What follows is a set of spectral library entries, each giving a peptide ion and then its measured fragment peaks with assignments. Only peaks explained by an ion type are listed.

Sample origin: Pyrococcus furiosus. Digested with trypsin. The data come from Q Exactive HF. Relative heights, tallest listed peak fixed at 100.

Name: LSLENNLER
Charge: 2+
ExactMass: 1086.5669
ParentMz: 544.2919
mz: [173.130,175.120,183.114,201.123,304.162,435.230,444.231,531.289,887.462,974.490]
intensity: [22,67,100,30,26,17,20,28,34,65]
label: ["a2","y1","b2-H2O","b2","y2","y7-H2O^2+","y7^2+","y4","y7","y8"]
Reliability: 0.99

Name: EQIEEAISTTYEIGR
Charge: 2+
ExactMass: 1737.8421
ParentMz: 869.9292
mz: [232.141,240.097,241.080,258.108,345.226,353.181,839.420,926.454,1039.535,1110.571,1239.619,1368.662]
intensity: [15,76,17,100,16,29,25,82,34,32,23,30]
label: ["y2","b2-H2O","b2-NH3","b2","y3","b3-H2O","y7","y8","y9","y10","y11","y12"]
Reliability: 0.99

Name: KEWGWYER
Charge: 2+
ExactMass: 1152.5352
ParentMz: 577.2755
mz: [159.092,175.119,240.134,568.760,710.319,896.406,1025.448]
intensity: [16,54,24,18,49,100,57]
label: ["W immonium","y1","b2-H2O","prec-NH3^2+","y5","y6","y7"]
Reliability: 0.99

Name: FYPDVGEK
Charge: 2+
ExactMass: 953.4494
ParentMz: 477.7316
mz: [120.081,129.102,130.086,136.076,147.113,185.093,213.087,276.152,283.143,333.175,432.246,498.216,547.274,644.324]
intensity: [89,40,14,100,11,5,25,4,54,9,32,5,6,51]
label: ["F immonium","y1-H2O","y1-NH3","Y immonium","y1","int. PD-CO","int. PD","y2","a2","y3","y4","int. PDVGE","y5","y6"]
Reliability: 0.99

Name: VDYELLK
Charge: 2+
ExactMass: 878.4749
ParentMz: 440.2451
mz: [129.102,130.087,136.076,147.113,187.108,215.103,260.197,373.278,406.201,408.142,521.229,665.389,780.416]
intensity: [59,27,53,54,29,24,51,26,17,100,12,36,27]
label: ["y1-H2O","y1-NH3","Y immonium","y1","a2","b2","y2","y3","int. YEL","int. DYE","int. DYEL","y5","y6"]
Reliability: 0.99